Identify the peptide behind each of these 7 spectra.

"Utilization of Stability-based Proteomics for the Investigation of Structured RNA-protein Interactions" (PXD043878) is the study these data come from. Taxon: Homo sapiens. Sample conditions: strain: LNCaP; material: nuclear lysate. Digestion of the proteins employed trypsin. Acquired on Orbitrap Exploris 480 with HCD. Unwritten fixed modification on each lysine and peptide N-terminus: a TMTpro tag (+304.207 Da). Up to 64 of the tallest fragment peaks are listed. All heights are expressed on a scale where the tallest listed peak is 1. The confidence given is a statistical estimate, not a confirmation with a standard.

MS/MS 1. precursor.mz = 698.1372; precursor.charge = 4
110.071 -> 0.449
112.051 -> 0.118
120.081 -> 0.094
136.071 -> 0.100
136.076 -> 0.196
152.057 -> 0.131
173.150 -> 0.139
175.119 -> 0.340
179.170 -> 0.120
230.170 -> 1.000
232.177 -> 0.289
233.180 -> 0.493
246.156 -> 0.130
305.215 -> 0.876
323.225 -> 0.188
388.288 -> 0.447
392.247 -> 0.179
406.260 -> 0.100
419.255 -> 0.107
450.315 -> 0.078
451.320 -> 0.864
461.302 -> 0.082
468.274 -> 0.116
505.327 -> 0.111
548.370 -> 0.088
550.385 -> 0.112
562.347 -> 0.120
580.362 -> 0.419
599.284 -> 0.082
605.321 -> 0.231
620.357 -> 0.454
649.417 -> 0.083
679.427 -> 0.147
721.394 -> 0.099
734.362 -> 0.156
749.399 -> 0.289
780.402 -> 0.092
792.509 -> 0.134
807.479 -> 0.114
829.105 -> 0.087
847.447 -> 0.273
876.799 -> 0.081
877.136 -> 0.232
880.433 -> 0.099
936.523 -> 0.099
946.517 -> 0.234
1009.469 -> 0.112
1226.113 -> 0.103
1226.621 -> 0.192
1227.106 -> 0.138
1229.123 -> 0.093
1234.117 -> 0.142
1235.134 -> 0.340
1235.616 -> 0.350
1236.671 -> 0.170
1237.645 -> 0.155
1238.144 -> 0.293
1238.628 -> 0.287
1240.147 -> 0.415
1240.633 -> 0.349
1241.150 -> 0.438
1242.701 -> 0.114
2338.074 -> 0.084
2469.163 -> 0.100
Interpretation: SLDEMEKQQREQVEK
Estimated confidence: confident
Could also be: -
Explained peaks: {"305.22": "tag ion", "392.25": "b(1)", "451.32": "y(1)", "505.33": "b(2)", "562.35": "y(2)-H2O", "580.36": "y(2)", "620.36": "b(3)", "679.43": "y(3)", "721.39": "b(7) 2+", "749.40": "b(4)", "780.40": "b(14) 3+", "807.48": "y(4)", "880.43": "b(5)", "936.52": "y(5)", "1009.47": "b(6)"}

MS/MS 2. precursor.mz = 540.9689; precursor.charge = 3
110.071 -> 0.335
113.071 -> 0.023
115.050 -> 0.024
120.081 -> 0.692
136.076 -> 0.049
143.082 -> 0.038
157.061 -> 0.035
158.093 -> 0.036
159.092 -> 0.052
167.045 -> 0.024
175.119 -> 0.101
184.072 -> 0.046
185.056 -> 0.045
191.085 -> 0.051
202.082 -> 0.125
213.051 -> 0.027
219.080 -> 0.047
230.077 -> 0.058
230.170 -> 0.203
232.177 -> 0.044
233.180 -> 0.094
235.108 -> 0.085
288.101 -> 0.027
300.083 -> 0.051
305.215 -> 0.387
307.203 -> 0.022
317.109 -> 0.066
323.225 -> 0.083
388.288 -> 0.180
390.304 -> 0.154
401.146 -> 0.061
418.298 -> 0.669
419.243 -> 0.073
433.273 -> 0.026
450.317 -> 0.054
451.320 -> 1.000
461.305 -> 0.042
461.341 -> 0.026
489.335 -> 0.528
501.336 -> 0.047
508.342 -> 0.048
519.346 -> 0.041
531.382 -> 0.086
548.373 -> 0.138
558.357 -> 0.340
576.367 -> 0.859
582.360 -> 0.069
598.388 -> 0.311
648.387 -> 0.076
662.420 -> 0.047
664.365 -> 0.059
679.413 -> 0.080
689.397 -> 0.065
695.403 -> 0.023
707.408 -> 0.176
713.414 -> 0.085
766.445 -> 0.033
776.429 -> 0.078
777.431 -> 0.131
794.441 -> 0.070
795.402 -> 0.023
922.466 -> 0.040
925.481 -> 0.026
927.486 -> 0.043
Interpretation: LASMSNDFK
Estimated confidence: confident
Could also be: -
Explained peaks: {"120.08": "immonium F", "184.07": "internal SN-H2O", "191.09": "internal SM-CO", "202.08": "internal SN", "219.08": "internal SM", "230.08": "internal ND", "305.22": "tag ion", "317.11": "internal SND", "390.30": "a(1)", "418.30": "b(1)", "451.32": "y(1)", "461.34": "a(2)", "489.34": "b(2)", "548.37": "a(3)", "558.36": "b(3)-H2O", "576.37": "b(3)", "598.39": "y(2)", "679.41": "a(4)", "689.40": "b(4)-H2O", "695.40": "y(3)-H2O", "707.41": "b(4)", "713.41": "y(3)", "766.45": "a(5)", "776.43": "b(5)-H2O", "794.44": "b(5)"}

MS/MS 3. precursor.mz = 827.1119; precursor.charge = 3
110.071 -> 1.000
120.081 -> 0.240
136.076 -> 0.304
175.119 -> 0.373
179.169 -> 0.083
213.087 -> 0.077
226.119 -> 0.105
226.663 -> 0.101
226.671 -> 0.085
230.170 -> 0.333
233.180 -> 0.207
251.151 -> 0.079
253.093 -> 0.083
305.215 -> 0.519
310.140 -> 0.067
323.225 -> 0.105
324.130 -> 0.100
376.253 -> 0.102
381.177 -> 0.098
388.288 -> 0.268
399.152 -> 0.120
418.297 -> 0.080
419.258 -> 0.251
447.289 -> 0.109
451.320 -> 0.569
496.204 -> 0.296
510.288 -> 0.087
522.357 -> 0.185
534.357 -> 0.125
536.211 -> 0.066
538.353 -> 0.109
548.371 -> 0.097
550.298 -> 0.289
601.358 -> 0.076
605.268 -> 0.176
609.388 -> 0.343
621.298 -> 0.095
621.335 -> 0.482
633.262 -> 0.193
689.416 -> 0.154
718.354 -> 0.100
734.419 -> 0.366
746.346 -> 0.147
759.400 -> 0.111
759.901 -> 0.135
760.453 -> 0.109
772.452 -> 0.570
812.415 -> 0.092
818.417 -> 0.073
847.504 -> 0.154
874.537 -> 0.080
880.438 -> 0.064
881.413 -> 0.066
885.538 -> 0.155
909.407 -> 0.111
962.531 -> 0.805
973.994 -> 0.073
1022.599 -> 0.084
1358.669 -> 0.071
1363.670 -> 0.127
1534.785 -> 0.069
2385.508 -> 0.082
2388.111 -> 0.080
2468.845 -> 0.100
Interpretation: NMAILDPPDADHLYSAK
Estimated confidence: confident
Could also be: -
Explained peaks: {"110.07": "immonium H", "136.08": "immonium Y", "213.09": "internal DP", "251.15": "internal HL", "253.09": "internal DH", "305.22": "tag ion", "310.14": "internal DPP", "324.13": "internal ADH", "381.18": "internal PPDA", "399.15": "internal PDAD", "419.26": "b(1)", "451.32": "y(1)", "496.20": "internal PPDAD", "522.36": "y(2)", "536.21": "internal PDADH", "550.30": "b(2)", "609.39": "y(3)", "621.34": "b(3)", "633.26": "internal PPDADH", "734.42": "b(4)", "759.40": "y(11) 2+", "759.90": "y(11) 2+ 13C", "772.45": "y(4)", "847.50": "b(5)", "885.54": "y(5)", "962.53": "b(6)", "1022.60": "y(6)"}

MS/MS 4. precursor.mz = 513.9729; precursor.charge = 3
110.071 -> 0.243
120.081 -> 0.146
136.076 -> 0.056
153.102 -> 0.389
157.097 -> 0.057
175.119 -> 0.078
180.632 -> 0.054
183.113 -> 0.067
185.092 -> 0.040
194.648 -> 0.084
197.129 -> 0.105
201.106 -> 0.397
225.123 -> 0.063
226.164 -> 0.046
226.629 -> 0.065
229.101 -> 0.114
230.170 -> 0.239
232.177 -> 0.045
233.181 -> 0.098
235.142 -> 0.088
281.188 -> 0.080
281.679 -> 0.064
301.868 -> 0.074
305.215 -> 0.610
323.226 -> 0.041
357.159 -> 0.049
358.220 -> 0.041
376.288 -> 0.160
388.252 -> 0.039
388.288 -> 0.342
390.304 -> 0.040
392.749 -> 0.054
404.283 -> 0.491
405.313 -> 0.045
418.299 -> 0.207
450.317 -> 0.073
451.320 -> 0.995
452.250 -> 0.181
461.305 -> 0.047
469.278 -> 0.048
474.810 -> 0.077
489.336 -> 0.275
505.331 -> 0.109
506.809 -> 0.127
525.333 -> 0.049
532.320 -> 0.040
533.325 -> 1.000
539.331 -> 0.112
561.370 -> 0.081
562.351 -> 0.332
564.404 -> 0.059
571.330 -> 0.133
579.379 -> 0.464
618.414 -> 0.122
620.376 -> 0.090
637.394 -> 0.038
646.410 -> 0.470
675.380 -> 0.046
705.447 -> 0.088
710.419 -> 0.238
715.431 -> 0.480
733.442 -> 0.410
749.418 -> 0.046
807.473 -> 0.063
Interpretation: VELSPMQK
Estimated confidence: confident
Could also be: -
Explained peaks: {"157.10": "internal SP-CO", "185.09": "internal SP", "201.11": "internal PM-CO", "226.16": "y(1) 2+", "229.10": "internal PM", "281.68": "y(2)-NH3 2+", "305.22": "tag ion", "357.16": "internal PMQ", "376.29": "a(1)", "404.28": "b(1)", "451.32": "y(1)", "505.33": "a(2)", "533.33": "b(2)", "561.37": "y(2)-H2O", "562.35": "y(2)-NH3", "579.38": "y(2)", "618.41": "a(3)", "646.41": "b(3)", "705.45": "a(4)", "710.42": "y(3)", "715.43": "b(4)-H2O", "733.44": "b(4)", "807.47": "y(4)"}

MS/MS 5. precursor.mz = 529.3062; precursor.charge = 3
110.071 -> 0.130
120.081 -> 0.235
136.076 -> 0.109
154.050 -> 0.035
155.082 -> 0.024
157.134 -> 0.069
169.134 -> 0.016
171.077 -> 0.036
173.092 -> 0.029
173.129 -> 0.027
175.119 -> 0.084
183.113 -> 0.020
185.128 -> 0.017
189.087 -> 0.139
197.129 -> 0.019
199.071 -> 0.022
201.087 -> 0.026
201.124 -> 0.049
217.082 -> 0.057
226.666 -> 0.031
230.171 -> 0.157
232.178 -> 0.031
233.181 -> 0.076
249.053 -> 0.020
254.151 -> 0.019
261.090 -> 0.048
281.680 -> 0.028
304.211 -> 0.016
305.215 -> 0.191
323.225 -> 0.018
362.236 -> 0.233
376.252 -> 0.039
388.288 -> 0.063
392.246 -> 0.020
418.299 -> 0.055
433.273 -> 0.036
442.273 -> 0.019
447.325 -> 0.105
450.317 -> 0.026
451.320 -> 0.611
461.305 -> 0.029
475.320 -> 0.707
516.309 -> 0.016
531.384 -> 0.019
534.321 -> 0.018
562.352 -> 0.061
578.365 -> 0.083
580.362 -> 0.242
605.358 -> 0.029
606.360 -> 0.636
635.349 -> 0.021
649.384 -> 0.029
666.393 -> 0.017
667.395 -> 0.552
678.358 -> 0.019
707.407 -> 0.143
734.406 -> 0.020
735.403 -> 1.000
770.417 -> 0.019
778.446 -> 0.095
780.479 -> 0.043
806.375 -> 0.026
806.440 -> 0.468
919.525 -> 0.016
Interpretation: GLMEAISEK
Estimated confidence: confident
Could also be: -
Explained peaks: {"157.13": "internal AI-CO", "173.09": "internal EA-CO", "173.13": "internal IS-CO", "183.11": "internal IS-H2O", "185.13": "internal AI", "189.09": "internal SE-CO", "199.07": "internal SE-H2O", "201.09": "internal EA", "201.12": "internal IS", "217.08": "internal SE", "261.09": "internal ME", "281.68": "y(2)-H2O 2+", "305.22": "tag ion", "362.24": "b(1)", "447.33": "a(2)", "451.32": "y(1)", "475.32": "b(2)", "562.35": "y(2)-H2O", "578.37": "a(3)", "580.36": "y(2)", "606.36": "b(3)", "649.38": "y(3)-H2O", "667.40": "y(3)", "707.41": "a(4)", "735.40": "b(4)", "778.45": "a(5)", "780.48": "y(4)", "806.44": "b(5)", "919.53": "b(6)"}

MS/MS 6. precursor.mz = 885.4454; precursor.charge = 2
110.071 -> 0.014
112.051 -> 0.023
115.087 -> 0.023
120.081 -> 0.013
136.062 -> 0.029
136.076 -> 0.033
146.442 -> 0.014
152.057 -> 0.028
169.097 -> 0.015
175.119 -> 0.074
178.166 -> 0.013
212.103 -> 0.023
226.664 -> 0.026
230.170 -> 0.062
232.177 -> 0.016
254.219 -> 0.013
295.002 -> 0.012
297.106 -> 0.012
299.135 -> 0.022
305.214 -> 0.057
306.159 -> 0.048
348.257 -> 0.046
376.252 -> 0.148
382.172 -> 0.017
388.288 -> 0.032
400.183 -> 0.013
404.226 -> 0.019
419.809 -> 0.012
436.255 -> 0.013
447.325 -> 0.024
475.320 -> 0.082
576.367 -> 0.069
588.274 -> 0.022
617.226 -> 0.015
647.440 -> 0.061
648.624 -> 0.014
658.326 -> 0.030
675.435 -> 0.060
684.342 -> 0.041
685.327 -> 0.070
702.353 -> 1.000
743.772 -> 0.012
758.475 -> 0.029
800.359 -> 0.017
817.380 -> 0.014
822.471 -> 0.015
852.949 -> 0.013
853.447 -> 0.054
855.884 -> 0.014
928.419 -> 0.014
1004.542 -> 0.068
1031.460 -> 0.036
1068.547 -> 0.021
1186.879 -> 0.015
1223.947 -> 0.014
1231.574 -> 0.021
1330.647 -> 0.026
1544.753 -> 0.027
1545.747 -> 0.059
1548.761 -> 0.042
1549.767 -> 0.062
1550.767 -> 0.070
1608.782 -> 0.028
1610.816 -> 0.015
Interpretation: AVTVM[Oxidation]MDPNSTQR
Estimated confidence: confident
Could also be: -
Explained peaks: {"175.12": "y(1)", "212.10": "internal PN", "299.14": "internal PNS", "305.21": "tag ion", "348.26": "a(1)", "376.25": "b(1)", "400.18": "internal PNST", "404.23": "y(3)", "447.33": "a(2)", "475.32": "b(2)", "576.37": "b(3)", "588.27": "y(5)-NH3", "647.44": "a(4)", "675.44": "b(4)", "684.34": "y(6)-H2O", "685.33": "y(6)-NH3", "702.35": "y(6)", "758.48": "b(5)-CH4SO", "800.36": "y(7)-NH3", "817.38": "y(7)", "822.47": "b(5)", "853.45": "prec-CH4SO 2+", "1004.54": "b(7)-CH4SO", "1031.46": "y(9)-CH4SO", "1068.55": "b(7)", "1231.57": "y(11)-CH4SO", "1330.65": "y(12)-CH4SO"}

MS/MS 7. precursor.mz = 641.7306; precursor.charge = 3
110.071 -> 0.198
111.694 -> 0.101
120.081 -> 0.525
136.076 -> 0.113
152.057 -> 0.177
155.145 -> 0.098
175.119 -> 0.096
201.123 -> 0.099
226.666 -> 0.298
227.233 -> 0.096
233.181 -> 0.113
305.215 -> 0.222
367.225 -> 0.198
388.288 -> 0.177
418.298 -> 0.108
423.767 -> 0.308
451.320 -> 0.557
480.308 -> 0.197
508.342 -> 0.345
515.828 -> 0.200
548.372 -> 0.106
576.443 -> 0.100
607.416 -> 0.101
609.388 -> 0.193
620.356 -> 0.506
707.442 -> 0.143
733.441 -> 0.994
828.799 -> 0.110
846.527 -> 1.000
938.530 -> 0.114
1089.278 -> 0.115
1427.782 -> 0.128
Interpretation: SLDLLLAAAAATGK
Estimated confidence: fairly confident
Could also be: -
Explained peaks: {"305.22": "tag ion", "451.32": "y(1)", "508.34": "y(2)", "609.39": "y(3)", "620.36": "b(3)", "733.44": "b(4)", "846.53": "b(5)"}